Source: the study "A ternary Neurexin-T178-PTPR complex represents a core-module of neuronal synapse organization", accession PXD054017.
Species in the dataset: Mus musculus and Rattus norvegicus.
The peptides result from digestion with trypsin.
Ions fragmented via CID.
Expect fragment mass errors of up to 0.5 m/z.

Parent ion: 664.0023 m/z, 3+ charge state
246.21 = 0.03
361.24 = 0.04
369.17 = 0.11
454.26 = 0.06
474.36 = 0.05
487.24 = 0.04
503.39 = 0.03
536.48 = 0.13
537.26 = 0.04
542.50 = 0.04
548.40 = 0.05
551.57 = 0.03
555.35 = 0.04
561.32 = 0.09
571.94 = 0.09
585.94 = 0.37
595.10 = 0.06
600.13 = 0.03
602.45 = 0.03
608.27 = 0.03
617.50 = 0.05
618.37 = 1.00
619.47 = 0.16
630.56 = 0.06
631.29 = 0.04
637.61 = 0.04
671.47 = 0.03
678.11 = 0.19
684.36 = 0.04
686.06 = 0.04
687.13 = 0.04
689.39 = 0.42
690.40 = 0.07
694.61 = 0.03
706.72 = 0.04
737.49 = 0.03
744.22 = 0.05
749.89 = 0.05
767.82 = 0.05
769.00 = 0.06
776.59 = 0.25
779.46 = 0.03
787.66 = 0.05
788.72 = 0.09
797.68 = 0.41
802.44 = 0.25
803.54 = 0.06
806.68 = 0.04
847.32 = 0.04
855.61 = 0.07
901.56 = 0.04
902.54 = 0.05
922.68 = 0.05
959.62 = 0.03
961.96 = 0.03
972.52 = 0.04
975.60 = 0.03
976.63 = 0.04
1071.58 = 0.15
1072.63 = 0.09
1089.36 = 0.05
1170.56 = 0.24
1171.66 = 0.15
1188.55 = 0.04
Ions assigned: 246.21 y2; 361.24 y3; 369.17 a4; 454.26 b5; 474.36 y4; 536.48 b10-H2O^2; 555.35 b6; 561.32 y5; 585.94 b11-H2O^2; 618.37 y6; 619.47 y6 M+1; 671.47 y7-H2O; 678.11 b13-H2O^2; 689.39 y7; 690.40 y7 M+1; 749.89 b15-H2O^2; 769.00 y14^2; 788.72 y15-H2O^2; 797.68 y15^2; 802.44 y8; 803.54 y8 M+1; 901.56 y9; 972.52 y10; 1170.56 b11-H2O; 1171.66 b11-H2O M+1; 1188.55 b11
Peptide call: [-17.0265]-QGDIGTNWYAVLAGSLDVK (confidence 0.99)
Calculated monoisotopic mass: 1988.9844 Da | Precursor error: +0.4 ppm | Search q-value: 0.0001